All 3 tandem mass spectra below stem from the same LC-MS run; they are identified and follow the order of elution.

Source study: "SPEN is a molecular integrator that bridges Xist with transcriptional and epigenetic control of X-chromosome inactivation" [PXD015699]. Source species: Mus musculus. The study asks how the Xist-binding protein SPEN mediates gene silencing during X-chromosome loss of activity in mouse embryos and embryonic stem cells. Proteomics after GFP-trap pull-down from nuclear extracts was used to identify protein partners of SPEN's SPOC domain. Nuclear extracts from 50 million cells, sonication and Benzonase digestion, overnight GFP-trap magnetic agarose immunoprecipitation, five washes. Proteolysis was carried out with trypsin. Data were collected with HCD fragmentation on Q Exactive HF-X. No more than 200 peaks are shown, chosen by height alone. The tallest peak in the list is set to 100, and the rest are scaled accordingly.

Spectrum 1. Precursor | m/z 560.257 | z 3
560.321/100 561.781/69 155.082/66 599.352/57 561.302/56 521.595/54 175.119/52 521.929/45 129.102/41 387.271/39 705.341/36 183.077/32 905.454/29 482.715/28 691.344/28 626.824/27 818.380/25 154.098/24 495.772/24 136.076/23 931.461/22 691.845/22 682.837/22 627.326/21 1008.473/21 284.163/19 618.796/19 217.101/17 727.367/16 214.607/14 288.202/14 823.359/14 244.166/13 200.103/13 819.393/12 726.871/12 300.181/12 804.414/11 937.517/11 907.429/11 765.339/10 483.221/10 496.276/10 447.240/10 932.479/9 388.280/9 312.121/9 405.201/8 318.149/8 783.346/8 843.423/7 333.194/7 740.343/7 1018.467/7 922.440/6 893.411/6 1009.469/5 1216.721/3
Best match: QAENGERAGS(+79.97)PDVLR 95%
Molecular formula: C64H108N23O28P | Bonds covered: 7 of 14 | Measured neutral mass: 1677.749 Da
Fragment ions: 599.352: y5 | 175.119: y1 | 387.271: y3 | 183.077: b2-17 | 691.344: y13-98(2+) | 626.824: y12-98(2+) | 691.845: y13-98(2+) 13C | 627.326: y12-98(2+) 13C | 618.796: y11(2+) | 727.367: y14-98(2+) 13C | 288.202: y2 | 823.359: y7 | 200.103: b2 | 726.871: y14-98(2+) | 300.181: y5(2+) | 312.121: b3-17 | 740.343: y13(2+)

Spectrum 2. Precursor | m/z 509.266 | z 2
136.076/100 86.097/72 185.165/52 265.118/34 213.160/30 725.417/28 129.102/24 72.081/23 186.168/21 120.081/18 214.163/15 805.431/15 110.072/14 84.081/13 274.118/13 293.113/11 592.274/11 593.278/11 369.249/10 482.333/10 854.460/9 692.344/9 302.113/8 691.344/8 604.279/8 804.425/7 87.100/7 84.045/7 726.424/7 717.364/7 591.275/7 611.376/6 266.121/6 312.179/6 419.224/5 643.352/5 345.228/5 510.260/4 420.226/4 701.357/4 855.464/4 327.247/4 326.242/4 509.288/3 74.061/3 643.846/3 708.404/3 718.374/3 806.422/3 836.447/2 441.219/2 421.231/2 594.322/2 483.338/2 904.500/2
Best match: YENELALR(+10.01) 99%
Molecular formula: C38[13C]6H70N8[15N]4O15 | Bonds covered: 5 of 7 | Organism: Mus musculus | Measured neutral mass: 1016.517 Da
Fragment ions: 136.076: imm. Y | 86.097: imm. L/I | 265.118: a2 | 725.417: y6 | 293.113: b2 | 369.249: y3 | 482.333: y4 | 854.460: y7 | 87.100: imm. L/I 13C | 84.045: imm. E-18 | 726.424: y6 13C | 611.376: y5 | 266.121: a2 13C | 419.224: y7-17(2+) | 855.464: y7 13C | 836.447: y7-18 | 483.338: y4 13C

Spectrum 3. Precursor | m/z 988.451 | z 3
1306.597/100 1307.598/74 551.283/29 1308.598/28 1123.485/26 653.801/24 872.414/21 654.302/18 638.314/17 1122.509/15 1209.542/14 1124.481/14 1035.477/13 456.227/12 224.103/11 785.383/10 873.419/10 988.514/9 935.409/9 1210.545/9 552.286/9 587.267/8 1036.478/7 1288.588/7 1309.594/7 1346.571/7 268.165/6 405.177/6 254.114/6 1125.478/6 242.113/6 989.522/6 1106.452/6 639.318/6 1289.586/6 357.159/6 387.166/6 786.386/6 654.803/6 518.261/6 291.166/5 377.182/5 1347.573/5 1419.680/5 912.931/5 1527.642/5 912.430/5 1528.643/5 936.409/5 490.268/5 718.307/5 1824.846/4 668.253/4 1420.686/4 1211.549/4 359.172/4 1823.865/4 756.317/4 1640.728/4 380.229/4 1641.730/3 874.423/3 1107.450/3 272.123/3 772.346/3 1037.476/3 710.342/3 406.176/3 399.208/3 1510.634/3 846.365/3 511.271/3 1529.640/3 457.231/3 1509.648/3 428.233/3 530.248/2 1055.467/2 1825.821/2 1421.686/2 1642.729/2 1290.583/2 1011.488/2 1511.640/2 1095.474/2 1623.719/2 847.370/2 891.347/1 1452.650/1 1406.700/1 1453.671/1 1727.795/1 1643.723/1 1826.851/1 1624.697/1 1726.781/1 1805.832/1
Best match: GMPAVMMQNYP(+15.99)GSYLPSSYSFSPYGSK as its M+1 isotope 90%
Molecular formula: C133H192N30O41S3 | Bonds covered: 16 of 26 | Measured neutral mass: 2962.331 Da (M+1 peak)
Fragment ions: 1306.597: y12 | 1307.598: y12 13C | 551.283: y5 | 1308.598: y12 13C2 | 653.801: y12(2+) | 872.414: y8 | 654.302: y12(2+) 13C | 638.314: y6 | 1122.509: y10 | 1209.542: y11 | 1035.477: y9 | 456.227: b5 | 785.383: y7 | 873.419: y8 13C | 1210.545: y11 13C | 552.286: y5 13C | 587.267: b6 | 1036.478: y9 13C | 1288.588: y12-18 | 1309.594: y12 13C3 | 268.165: internal PAV | 405.177: internal SPYG | 254.114: internal PSS-18 | 1106.452: b10-17 | 639.318: y6 13C | 1289.586: y12-18 13C | 357.159: b4 | 786.386: y7 13C | 654.803: y12(2+) 13C2 | 291.166: y3 | 1419.680: y13 | 718.307: b7 | 1420.686: y13 13C | 1211.549: y11 13C2 | 874.423: y8 13C2 | 1107.450: b10-17 13C | 272.123: internal PSS | 1037.476: y9 13C2 | 710.342: y13(2+) | 399.208: internal MPAV | 846.365: b8 | 457.231: b5 13C | 428.233: a5 | 530.248: internal PAVMM | 1421.686: y13 13C2 | 1290.583: y12-18 13C2 | 847.370: b8 13C | 1727.795: y16 13C | 1726.781: y16